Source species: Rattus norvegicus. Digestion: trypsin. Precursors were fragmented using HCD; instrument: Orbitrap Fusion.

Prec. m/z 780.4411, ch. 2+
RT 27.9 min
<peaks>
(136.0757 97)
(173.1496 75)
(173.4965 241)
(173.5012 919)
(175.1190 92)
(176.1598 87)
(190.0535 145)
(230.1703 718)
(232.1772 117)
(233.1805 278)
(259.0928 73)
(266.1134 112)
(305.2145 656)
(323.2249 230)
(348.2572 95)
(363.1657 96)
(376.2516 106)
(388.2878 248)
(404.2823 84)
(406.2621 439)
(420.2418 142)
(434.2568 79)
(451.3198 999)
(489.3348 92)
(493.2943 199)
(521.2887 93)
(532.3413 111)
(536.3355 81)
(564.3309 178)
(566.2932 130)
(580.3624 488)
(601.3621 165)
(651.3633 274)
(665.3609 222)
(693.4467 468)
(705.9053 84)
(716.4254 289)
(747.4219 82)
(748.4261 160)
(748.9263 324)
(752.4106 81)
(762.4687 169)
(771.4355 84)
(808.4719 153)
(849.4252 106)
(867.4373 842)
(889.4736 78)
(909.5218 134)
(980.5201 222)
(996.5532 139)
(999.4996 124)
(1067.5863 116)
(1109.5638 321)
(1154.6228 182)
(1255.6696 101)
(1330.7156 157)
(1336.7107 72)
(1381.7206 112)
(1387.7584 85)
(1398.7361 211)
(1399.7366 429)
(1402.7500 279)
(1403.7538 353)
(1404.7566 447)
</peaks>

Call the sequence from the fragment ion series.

Since the precursor at m/z 780.4411 has charge 2+, its neutral mass is 1558.868 Da.

y series read C-terminus first; origin at water plus a proton (19.018):
y1 451.3198: +432.3020 = K(+304.21)
y2 580.3624: +129.0426 = E
y3 693.4467: +113.0843 = L/I
y4 808.4719: +115.0252 = D
y5 909.5218: +101.0499 = T
y6 996.5532: +87.0314 = S
y7 1067.5863: +71.0331 = A
y8 1154.6228: +87.0365 = S
Beyond the last y ion, up to the whole peptide (MH+): 405.25 = T with the terminal +304.21

b ladder, starting at 1.007 for a proton, read from the N-terminus:
b1 406.2621: +405.2548 = T with the terminal +304.21
b2 493.2943: +87.0322 = S
b3 564.3309: +71.0366 = A
b4 651.3633: +87.0324 = S
b5 752.4106: +101.0473 = T
b6 867.4373: +115.0267 = D
b7 980.5201: +113.0828 = L/I
b8 1109.5638: +129.0437 = E
Gap from the last b ion to MH+ - H2O: 432.30 = K(+304.21)

With a calculated mass of 1558.870 Da, [TMTpro]-TSASTDIEK[TMTpro] is the matched peptide. These steps cannot tell L from I.

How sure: 0.99
Fragment annotation: 305.2145 (whole tag), 406.2621 (b1), 451.3198 (y1), 493.2943 (b2), 536.3355 (a3), 564.3309 (b3), 580.3624 (y2), 651.3633 (b4), 693.4467 (y3), 752.4106 (b5), 771.4355 (prec-H2O 2+), 808.4719 (y4), 849.4252 (b6-H2O), 867.4373 (b6), 909.5218 (y5), 980.5201 (b7), 996.5532 (y6), 1067.5863 (y7), 1109.5638 (b8), 1154.6228 (y8)